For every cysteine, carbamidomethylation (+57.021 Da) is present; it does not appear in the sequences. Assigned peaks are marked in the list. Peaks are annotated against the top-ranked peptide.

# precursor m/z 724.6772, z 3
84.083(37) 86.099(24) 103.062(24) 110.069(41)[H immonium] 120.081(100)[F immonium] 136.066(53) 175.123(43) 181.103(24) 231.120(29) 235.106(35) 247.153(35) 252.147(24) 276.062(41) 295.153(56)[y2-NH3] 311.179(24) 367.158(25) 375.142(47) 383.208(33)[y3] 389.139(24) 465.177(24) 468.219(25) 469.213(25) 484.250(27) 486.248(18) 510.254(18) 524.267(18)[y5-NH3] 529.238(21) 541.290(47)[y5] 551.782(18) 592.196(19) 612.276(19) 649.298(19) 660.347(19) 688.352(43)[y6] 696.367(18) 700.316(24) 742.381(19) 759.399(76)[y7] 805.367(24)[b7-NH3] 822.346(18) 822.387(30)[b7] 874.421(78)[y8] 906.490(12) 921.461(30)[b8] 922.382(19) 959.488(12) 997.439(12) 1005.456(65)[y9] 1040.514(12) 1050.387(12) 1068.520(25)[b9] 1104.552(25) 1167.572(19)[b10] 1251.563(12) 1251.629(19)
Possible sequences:
1) KYAALCDVFVMDAFGTAHR (highly likely)
PTMs: only the fixed ones | Formula: C97H146N26O27S2 | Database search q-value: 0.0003 | Source protein: Phosphoglycerate kinase (pgk, Q8XD03) | Precursor neutral mass: 2171.010 Da | Residues the ladder does not order: K1-D7, G15-T16, A17-R19

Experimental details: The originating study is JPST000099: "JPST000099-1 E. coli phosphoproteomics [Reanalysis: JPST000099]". The origin of the sample is Escherichia coli. Conditions of this sample: extract: phosphopeptide enrichment. The protease used was trypsin. The experiment used TripleTOF 5600 as its mass spectrometer.